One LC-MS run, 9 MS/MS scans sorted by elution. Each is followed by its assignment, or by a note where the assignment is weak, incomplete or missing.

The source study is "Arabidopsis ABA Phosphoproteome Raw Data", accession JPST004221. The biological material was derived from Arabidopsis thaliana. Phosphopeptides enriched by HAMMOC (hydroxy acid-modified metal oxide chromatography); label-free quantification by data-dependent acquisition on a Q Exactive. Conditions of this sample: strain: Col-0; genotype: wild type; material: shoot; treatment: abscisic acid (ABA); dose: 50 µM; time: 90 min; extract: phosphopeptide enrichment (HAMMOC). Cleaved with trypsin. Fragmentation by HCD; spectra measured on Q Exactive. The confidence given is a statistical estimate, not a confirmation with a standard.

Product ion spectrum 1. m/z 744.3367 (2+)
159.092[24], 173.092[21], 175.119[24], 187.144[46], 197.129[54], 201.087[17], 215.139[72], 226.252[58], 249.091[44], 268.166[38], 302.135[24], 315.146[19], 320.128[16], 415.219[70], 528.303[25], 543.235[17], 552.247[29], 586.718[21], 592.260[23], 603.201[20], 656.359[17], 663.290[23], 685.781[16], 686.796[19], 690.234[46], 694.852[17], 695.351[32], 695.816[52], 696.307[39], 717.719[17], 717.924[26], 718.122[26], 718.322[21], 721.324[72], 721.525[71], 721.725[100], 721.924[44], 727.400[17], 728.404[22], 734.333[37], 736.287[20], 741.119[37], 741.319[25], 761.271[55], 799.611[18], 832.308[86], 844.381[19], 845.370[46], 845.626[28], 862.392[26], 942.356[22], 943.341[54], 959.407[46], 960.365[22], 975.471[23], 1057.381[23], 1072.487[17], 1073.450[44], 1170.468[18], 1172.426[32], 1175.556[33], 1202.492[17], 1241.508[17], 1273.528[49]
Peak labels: 603.201 -> y5 | 690.234 -> y6 +S | 761.271 -> y7 +A | 832.308 -> y8 +A | 960.365 -> y9 +Q | 1073.450 -> y10 +L | 1202.492 -> y11 +E | 1273.528 -> y12 +A | 215.139 -> b2 +IT | 415.219 -> b4 +AE | 528.303 -> b5 +L | 656.359 -> b6 +Q | 727.400 -> b7 +A | 592.260 -> y6-H3PO4 | 663.290 -> y7-H3PO4 | 734.333 -> y8-H3PO4 | 862.392 -> y9-H3PO4 | 942.356 -> y9-H2O | 943.341 -> y9-NH3 | 975.471 -> y10-H3PO4 | 1175.556 -> y12-H3PO4 | 197.129 -> b2-H2O | 268.166 -> b3-H2O | 187.144 -> a2 | 695.351 -> p-H3PO4++ | 173.092 -> internal TA | 201.087 -> internal AE | 302.135 -> internal TAE
Proposed peptide: ITAELQAASSSDS[Phospho]K [90%] / ITAELQAASSS[Phospho]DSK [5%]

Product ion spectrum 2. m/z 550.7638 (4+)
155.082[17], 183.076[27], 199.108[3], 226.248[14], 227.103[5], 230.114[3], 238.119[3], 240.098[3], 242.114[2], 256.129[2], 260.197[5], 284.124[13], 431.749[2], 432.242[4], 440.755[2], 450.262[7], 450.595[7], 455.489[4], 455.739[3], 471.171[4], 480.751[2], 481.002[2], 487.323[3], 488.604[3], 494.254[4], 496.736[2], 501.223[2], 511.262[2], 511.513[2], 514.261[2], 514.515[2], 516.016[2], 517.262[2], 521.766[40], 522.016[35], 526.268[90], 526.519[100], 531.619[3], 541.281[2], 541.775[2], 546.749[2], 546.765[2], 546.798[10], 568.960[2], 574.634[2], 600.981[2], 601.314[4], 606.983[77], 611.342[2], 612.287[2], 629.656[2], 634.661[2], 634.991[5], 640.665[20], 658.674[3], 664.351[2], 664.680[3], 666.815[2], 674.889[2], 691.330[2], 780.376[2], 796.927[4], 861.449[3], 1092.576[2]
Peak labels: 260.197 -> y2 +LK | 487.323 -> y4 +IN | 440.755 -> y8++ | 1092.576 -> y10 +PD | 546.798 -> y10++ | 674.889 -> y12++ +KK | 450.262 -> y12+++ | 488.604 -> y13+++ +D | 796.927 -> y14++ +E | 531.619 -> y14+++ | 861.449 -> y15++ +E | 574.634 -> y15+++ | 606.983 -> y16+++ +P | 455.489 -> y16++++ | 640.665 -> y17+++ +T | 480.751 -> y17++++ | 664.351 -> y18+++ +A | 432.242 -> y8-NH3++ | 183.076 -> b2-H3PO4 | 284.124 -> b3-H3PO4 | 526.268 -> p-H3PO4++++ | 199.108 -> internal TP | 227.103 -> internal PE | 471.171 -> internal PEED | 450.595 -> y12+++ isotope | 455.739 -> y16++++ isotope | 481.002 -> y17++++ isotope | 526.519 -> p-H3PO4++++ isotope | 664.680 -> y18+++ isotope
Proposed peptide: [Acetyl]-S[Phospho]ATPEEDKKPDQGAHINLK [50%] / [Acetyl]-SAT[Phospho]PEEDKKPDQGAHINLK [45%]

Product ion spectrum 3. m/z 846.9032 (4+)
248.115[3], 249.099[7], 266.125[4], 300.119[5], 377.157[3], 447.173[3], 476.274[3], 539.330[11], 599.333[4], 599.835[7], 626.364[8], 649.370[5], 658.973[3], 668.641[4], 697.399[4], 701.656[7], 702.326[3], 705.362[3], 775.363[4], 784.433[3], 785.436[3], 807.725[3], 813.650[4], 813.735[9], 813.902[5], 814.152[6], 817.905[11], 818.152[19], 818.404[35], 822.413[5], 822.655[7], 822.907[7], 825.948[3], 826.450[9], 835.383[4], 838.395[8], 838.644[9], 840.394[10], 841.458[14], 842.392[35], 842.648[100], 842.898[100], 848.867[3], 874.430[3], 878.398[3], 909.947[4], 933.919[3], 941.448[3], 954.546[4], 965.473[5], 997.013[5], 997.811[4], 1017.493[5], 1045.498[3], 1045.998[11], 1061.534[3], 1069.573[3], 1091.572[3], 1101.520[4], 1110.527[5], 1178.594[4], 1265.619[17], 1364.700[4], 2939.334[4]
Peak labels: 476.274 -> y4 | 1091.572 -> y10 | 1178.594 -> y11 +S | 1265.619 -> y12 +S | 1364.700 -> y13 +V | 997.811 -> y27+++ | 266.125 -> b2 +QH | 878.398 -> b15++ | 248.115 -> b2-H2O | 249.099 -> b2-NH3 | 377.157 -> b3-NH3 | 933.919 -> b16-NH3++ | 822.413 -> p-H3PO4++++ | 842.648 -> p-NH3++++ | 842.898 -> p-NH3++++ isotope
Proposed peptide: QHQAVRPTLS[Phospho]NEQGEQHVSSSGTQLESEIK [60%] / QHQAVRPT[Phospho]LSNEQGEQHVSSSGTQLESEIK [30%]

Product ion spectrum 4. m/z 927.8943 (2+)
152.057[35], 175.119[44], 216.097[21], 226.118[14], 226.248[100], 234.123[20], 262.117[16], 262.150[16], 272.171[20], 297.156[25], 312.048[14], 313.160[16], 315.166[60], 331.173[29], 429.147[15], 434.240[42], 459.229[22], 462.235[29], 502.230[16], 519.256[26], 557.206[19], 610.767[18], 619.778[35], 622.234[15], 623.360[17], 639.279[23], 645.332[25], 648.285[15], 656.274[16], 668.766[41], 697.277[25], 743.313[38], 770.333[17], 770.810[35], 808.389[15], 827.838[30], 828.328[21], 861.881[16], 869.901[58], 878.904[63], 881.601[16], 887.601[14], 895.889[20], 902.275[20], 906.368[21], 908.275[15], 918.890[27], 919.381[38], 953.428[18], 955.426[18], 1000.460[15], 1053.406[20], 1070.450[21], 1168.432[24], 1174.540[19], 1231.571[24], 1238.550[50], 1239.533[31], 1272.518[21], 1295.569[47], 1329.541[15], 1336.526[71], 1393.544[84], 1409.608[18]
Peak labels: 175.119 -> y1 +R | 262.150 -> y2 +S | 429.147 -> y3 +S[Phospho] | 557.206 -> y4 +Q | 656.274 -> y5 +V | 743.313 -> y6 +S | 906.368 -> y7 +Y | 1053.406 -> y8 +M[Oxidation] | 1168.432 -> y9 +D | 1336.526 -> y11 +PA | 668.766 -> y11++ | 1393.544 -> y12 +G | 697.277 -> y12++ | 770.810 -> y13++ +F | 827.838 -> y14++ +N | 315.166 -> b3 +LSN | 462.235 -> b4 +F | 519.256 -> b5 +G | 331.173 -> y3-H3PO4 | 459.229 -> y4-H3PO4 | 645.332 -> y6-H3PO4 | 808.389 -> y7-H3PO4 | 955.426 -> y8-H3PO4 | 1070.450 -> y9-H3PO4 | 1238.550 -> y11-H3PO4 | 1272.518 -> y11-CH4SO | 619.778 -> y11-H3PO4++ | 1295.569 -> y12-H3PO4 | 1329.541 -> y12-CH4SO | 648.285 -> y12-H3PO4++ | 297.156 -> b3-H2O | 502.230 -> b5-NH3 | 1409.608 -> b13-NH3 | 434.240 -> a4 | 878.904 -> p-H3PO4++ | 895.889 -> p-CH4SO++ | 918.890 -> p-H2O++ | 919.381 -> p-NH3++ | 226.118 -> internal GPA | 234.123 -> internal NF-CO | 262.117 -> internal NF
Proposed peptide: LSNFGPADM[Oxidation]YSVQS[Phospho]SR [75%] / LSNFGPADM[Oxidation]YSVQSS[Phospho]R [25%]

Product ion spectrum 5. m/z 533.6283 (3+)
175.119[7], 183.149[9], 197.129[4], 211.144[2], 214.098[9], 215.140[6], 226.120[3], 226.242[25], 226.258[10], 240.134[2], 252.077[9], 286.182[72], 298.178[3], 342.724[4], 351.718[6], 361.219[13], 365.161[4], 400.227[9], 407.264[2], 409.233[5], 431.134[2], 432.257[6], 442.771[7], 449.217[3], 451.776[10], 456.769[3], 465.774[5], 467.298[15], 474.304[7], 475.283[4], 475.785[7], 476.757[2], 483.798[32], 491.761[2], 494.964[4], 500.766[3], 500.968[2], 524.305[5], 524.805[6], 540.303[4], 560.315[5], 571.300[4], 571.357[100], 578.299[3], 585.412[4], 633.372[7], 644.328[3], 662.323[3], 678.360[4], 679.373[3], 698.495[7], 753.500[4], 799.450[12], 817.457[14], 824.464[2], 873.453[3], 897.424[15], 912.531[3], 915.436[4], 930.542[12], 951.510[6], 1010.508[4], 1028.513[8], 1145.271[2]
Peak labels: 175.119 -> y1 +R | 361.219 -> y3 +SV | 474.304 -> y4 +I | 571.357 -> y5 +P | 286.182 -> y5++ | 342.724 -> y6++ +I | 467.298 -> b4 | 915.436 -> b8 | 1028.513 -> b9 +I | 678.360 -> y12-H2O++ | 633.372 -> b6-H3PO4 | 817.457 -> b8-H3PO4 | 897.424 -> b8-H2O | 409.233 -> b8-H3PO4++ | 449.217 -> b8-H2O++ | 930.542 -> b9-H3PO4 | 1010.508 -> b9-H2O | 465.774 -> b9-H3PO4++ | 500.968 -> p-H3PO4+++ | 183.149 -> internal IP-CO | 211.144 -> internal IP | 226.120 -> internal PQ | 298.178 -> internal PSI
Proposed peptide: KPQIPS[Phospho]PSIPISVR [99%]

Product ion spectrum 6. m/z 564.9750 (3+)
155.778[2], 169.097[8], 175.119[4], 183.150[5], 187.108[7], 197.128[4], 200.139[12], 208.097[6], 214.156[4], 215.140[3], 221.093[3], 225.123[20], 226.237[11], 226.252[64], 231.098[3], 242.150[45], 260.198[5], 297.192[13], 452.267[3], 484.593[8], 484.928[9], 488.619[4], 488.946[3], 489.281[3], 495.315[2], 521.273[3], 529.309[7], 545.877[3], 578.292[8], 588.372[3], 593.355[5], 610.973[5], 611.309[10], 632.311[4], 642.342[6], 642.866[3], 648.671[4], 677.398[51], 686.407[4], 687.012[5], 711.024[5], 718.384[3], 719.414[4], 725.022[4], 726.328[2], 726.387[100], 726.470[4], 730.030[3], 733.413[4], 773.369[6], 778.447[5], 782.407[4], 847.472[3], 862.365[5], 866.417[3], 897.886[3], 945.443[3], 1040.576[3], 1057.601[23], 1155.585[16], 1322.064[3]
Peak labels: 260.198 -> y2 +IK | 778.447 -> y7 | 945.443 -> y8 +S[Phospho] | 1155.585 -> y10 +PI | 578.292 -> y10++ | 642.342 -> y11++ +K | 726.387 -> y13++ +PA | 484.593 -> y13+++ | 242.150 -> b2 +IQ | 632.311 -> b11++ | 847.472 -> y8-H3PO4 | 1057.601 -> y10-H3PO4 | 529.309 -> y10-H3PO4++ | 593.355 -> y11-H3PO4++ | 677.398 -> y13-H3PO4++ | 225.123 -> b2-NH3 | 214.156 -> a2 | 169.097 -> internal PA | 200.139 -> internal AK | 297.192 -> internal PAK | 484.928 -> y13+++ isotope
Proposed peptide: IQPAKPIS[Phospho]FSNGIIK [95%]

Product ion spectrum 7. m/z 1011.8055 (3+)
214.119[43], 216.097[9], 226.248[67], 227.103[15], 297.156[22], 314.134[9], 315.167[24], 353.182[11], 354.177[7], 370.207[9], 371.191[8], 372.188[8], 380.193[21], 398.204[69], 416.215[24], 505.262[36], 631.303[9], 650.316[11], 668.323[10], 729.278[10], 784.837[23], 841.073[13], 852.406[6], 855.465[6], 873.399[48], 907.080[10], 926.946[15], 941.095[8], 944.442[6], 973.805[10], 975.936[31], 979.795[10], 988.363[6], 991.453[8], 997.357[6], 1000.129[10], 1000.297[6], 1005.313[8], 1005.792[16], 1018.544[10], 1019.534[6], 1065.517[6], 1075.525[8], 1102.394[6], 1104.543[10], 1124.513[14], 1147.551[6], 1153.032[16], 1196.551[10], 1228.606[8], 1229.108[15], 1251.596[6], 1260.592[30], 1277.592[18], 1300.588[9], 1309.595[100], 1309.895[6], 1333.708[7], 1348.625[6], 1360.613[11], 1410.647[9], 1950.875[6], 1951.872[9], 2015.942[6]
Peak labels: 505.262 -> y5 | 729.278 -> y7 +GS[Phospho] | 988.363 -> y10 +GSD | 1950.875 -> y18 | 975.936 -> y18++ | 1124.513 -> y21++ +PSI | 1153.032 -> y22++ +G | 1196.551 -> y23++ +S | 1309.595 -> y25++ +PE | 907.080 -> y26+++ +T | 1410.647 -> y27++ +T | 214.119 -> b2 +VN | 315.167 -> b3 +T | 416.215 -> b4 +T | 631.303 -> y7-H3PO4 | 926.946 -> y18-H3PO4++ | 1075.525 -> y21-H3PO4++ | 1147.551 -> y23-H3PO4++ | 1277.592 -> y25-CH4SO++ | 1300.588 -> y25-H2O++ | 297.156 -> b3-H2O | 398.204 -> b4-H2O | 1065.517 -> b11-H2O | 1005.792 -> p-H2O+++ | 216.097 -> internal NT | 227.103 -> internal PE | 314.134 -> internal PES | 372.188 -> internal INGS | 1951.872 -> y18 isotope
Proposed peptide: VNTTPESGPSIPQILHM[Oxidation]INGSDGS[Phospho]PSSSK [85%]

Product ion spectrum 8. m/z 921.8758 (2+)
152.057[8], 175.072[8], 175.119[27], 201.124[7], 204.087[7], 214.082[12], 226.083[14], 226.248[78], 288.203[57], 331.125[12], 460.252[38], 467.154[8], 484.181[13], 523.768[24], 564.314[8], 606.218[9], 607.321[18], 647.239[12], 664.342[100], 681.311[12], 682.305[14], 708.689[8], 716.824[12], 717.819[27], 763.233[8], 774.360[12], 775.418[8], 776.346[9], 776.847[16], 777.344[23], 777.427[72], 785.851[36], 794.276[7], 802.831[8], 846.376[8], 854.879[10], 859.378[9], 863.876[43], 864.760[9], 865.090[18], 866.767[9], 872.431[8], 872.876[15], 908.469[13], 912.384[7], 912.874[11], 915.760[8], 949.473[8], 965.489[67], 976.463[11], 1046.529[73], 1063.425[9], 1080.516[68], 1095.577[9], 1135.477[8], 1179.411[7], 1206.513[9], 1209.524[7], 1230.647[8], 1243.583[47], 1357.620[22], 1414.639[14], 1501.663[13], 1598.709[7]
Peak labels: 175.119 -> y1 +R | 288.203 -> y2 +L | 460.252 -> y4 +GD | 607.321 -> y5 +F | 664.342 -> y6 +G | 777.427 -> y7 +L | 908.469 -> y8 +M | 965.489 -> y9 +G | 1080.516 -> y10 +D | 1243.583 -> y11 +Y | 1357.620 -> y12 +N | 1414.639 -> y13 +G | 1501.663 -> y14 +S | 175.072 -> b2 +SS | 763.233 -> b7 | 1179.411 -> b11 | 785.851 -> y15-H3PO4++ | 331.125 -> b4-H3PO4 | 912.874 -> p-H2O++
Proposed peptide: SSS[Phospho]SGNYDGMLGFGDLR [75%] / SSSS[Phospho]GNYDGMLGFGDLR [15%]

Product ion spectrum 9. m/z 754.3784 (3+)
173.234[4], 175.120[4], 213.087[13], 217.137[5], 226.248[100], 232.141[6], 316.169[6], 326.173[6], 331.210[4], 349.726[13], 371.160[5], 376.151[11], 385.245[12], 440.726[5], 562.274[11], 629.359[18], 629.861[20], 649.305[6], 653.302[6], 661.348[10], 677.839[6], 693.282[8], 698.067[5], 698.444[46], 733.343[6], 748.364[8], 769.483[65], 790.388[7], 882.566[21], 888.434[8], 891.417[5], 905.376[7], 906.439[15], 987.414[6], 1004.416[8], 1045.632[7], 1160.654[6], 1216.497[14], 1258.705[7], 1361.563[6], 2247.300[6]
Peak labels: 698.444 -> y6 | 349.726 -> y6++ | 769.483 -> y7 +A | 385.245 -> y7++ | 882.566 -> y8 +I | 1045.632 -> y9 +Y | 1160.654 -> y10 +D | 629.359 -> y11++ +P | 316.169 -> b3 +MLA | 1004.416 -> b9 | 1216.497 -> b11 +PD | 649.305 -> b6-H3PO4 | 906.439 -> b9-H3PO4 | 217.137 -> a2 | 213.087 -> internal PD | 326.173 -> internal PEV | 376.151 -> internal PDY | 629.861 -> y11++ isotope
Proposed peptide: MLAYS[Phospho]TVGTPDYIAPEVLLK [60%] / MLAYST[Phospho]VGTPDYIAPEVLLK [25%] / MLAYSTVGT[Phospho]PDYIAPEVLLK [5%]